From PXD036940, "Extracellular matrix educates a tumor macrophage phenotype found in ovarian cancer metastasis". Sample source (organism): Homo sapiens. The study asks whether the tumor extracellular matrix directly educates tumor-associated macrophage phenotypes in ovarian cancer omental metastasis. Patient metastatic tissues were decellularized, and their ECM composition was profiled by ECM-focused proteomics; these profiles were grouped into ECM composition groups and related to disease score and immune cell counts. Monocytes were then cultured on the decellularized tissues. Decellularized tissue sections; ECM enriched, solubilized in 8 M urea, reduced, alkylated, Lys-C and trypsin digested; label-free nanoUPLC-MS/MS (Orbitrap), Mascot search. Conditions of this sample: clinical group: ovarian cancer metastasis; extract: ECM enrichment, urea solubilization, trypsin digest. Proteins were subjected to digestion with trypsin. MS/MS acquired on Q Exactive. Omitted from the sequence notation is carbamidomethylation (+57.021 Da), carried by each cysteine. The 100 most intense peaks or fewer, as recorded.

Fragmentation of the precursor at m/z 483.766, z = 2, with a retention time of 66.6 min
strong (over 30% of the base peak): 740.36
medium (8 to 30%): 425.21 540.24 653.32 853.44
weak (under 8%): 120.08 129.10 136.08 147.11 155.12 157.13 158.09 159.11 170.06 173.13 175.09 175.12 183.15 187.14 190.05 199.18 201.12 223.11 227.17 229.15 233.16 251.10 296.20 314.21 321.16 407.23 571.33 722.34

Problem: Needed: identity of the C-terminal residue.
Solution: R, arginine.

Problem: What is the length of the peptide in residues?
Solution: It contains 8 residues.

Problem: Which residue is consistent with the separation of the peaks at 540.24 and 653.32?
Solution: The difference is 113.08, which corresponds to leucine or isoleucine (L/I), residue mass 113.08.

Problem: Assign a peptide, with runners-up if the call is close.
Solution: {"LLSLDSYR": "99%"}

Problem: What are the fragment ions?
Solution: y1 (175.12), y3 (425.21), y4 (540.24), y5 (653.32), y6 (740.36), y7 (853.44), b2 (227.17), b3 (314.21), y1-17 (158.09), y2-17 (321.16), y6-18 (722.34), b3-18 (296.20), a2 (199.18), int(LS-28) (173.13), int(LS) (201.12), int(SY-28) (223.11), int(SY) (251.10), Imm-Y (136.08)

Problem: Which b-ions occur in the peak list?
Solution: b2 and b3.

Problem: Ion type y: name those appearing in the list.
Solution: y1, y3, y4, y5, y6 and y7.

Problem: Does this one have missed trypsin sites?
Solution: Missed sites: 0.

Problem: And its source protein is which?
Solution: Procollagen-lysine,2-oxoglutarate 5-dioxygenase 1 (PLOD1, Q02809), residues 505 to 512.